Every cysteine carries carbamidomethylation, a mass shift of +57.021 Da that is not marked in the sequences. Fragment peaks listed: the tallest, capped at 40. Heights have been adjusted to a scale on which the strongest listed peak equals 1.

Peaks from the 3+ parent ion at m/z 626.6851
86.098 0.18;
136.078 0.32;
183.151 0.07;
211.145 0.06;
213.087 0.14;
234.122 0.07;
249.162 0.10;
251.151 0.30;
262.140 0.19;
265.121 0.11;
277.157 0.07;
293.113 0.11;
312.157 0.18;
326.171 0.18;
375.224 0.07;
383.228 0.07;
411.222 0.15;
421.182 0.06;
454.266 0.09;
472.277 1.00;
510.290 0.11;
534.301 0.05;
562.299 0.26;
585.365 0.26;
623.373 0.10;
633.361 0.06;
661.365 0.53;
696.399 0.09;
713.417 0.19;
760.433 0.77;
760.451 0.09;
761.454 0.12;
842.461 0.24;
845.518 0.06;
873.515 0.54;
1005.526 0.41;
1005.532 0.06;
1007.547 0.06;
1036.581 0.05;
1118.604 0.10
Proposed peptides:
1. LHPDVVVIYEQLPLDK, 99%
Modifications: none
Elemental formula: C88H140N20O25
Matched intensity: 91%
Cleavages seen: 11 of 15
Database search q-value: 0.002
Source protein: Tegument antigen (A12_6, A0A922S6Y0)
Organism: Schistosoma haematobium
Neutral mass: 1877.033 Da
Explained peaks: 86.098 [immonium L/I], 136.078 [immonium Y], 183.151 [int LP-CO], 211.145 [int LP], 213.087 [int PD], 249.162 [int IY-CO], 251.151 [b2], 262.140 [y2], 265.121 [int YE-CO], 277.157 [int IY], 293.113 [int YE], 312.157 [int PDV], 326.171 [int PLD], 375.224 [y3], 411.222 [int PDVV], 454.266 [y4-H2O], 472.277 [y4], 510.290 [int PDVVV], 534.301 [a5], 562.299 [b5], 585.365 [y5], 623.373 [int PDVVVI], 661.365 [b6], 696.399 [y6-NH3], 713.417 [y6], 760.433 [b7], 842.461 [y7], 873.515 [b8], 1005.526 [y8], 1036.581 [b9], 1118.604 [y9]

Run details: The sample originates from Schistosoma haematobium. Digestion enzyme: trypsin. Mass spectrometer used: TripleTOF 5600.